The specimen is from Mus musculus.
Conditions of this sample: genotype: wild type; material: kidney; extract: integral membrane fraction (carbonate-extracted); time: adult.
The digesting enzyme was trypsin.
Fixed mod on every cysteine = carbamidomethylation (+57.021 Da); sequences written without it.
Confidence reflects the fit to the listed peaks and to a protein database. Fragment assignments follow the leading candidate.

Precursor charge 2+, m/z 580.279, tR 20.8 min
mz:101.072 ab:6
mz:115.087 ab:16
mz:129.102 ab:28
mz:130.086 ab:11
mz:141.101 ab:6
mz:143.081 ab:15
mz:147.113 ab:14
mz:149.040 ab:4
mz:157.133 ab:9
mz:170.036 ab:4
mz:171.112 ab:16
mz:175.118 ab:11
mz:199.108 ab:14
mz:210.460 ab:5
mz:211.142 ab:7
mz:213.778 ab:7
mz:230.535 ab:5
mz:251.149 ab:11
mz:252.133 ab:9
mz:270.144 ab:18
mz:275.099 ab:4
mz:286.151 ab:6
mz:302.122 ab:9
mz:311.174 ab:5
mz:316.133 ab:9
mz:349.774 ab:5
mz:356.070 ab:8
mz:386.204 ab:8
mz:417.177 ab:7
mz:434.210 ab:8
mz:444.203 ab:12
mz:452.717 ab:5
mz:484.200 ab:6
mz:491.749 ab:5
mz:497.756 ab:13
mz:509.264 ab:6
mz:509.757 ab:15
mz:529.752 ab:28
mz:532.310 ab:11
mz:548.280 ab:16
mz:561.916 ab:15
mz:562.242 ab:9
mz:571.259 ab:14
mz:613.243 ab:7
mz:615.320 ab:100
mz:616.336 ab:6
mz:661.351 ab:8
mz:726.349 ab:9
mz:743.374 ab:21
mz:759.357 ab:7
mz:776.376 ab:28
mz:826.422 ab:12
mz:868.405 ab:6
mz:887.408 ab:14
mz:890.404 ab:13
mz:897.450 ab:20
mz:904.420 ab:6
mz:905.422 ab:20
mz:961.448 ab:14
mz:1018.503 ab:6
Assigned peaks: 101.072: Imm-Q, 171.112: a2, 175.118: y1, 199.108: b2, 252.133: b3-H2O, 270.144: b3, 286.151: y3-NH3, 316.133: int(PAM[Oxidation]), 417.177: b4, 497.756: y11-CH4SO^2, 529.752: y11^2, 548.280: precursor-CH4SO^2, 615.320: y7, 726.349: y8-NH3, 743.374: y8, 890.404: y9, 897.450: y10-CH4SO, 961.448: y10
Call: TPAM[Oxidation]QPAGSAGR, 99%
Intensity explained: 45%
Bonds covered: 6 of 11
Measured neutral mass: 1158.543 Da
Order not shown by the fragments: P6-G11